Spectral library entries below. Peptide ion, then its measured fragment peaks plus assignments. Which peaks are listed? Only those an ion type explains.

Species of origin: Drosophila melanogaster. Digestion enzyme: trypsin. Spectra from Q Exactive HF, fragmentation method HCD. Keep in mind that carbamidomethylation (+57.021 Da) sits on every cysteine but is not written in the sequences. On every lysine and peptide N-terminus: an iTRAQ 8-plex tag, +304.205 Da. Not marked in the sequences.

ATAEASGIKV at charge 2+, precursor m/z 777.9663
- 305.209 (30) (whole tag)
- 348.252 (100) (a1)
- 376.246 (74) (b1)
- 459.279 (8) (b2-18)
- 477.293 (8) (b2)
- 548.328 (9) (b3)
- 550.381 (17) (y2)
- 677.371 (23) (b4)
- 748.406 (7) (b5)
- 817.429 (6) (b6-18)
- 892.461 (19) (b7)
- 1005.542 (14) (b8)
Confidence: 0.99